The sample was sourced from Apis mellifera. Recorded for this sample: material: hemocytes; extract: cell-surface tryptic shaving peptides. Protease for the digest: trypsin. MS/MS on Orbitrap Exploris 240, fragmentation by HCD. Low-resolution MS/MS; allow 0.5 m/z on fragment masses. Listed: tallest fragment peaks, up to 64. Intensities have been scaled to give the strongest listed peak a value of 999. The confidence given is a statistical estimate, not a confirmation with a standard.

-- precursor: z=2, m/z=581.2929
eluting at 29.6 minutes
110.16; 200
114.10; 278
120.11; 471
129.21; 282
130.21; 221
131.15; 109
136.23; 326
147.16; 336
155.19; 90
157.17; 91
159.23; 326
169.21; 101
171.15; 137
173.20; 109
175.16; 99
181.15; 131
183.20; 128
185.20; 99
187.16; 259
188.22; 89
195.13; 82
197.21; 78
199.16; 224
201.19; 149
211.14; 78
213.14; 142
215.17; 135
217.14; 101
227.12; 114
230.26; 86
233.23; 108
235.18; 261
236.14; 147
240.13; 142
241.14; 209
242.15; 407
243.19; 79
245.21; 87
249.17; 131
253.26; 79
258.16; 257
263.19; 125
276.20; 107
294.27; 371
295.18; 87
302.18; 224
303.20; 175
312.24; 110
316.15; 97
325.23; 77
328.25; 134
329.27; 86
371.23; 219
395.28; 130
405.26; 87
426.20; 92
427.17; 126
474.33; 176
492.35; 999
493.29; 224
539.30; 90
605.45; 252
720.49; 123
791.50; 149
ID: [Acetyl]-AQEADIPTFK, very high
Formula: C52H80N12O18
Theoretical neutral mass: 1160.5714 Da
Bonds covered: 9 of 9
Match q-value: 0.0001
Organism: Apis mellifera
Order not fixed by the main ion series: none
Interpreted peaks:
  114.10 b1
  120.11 imm. F
  129.21 y1-H2O
  147.16 y1
  242.15 b2
  276.20 y2-H2O
  294.27 y2
  371.23 b3
  395.28 y3
  474.33 y4-H2O
  492.35 y4
  493.29 y4 isotope
  539.30 b5-H2O
  605.45 y5
  720.49 y6
  791.50 y7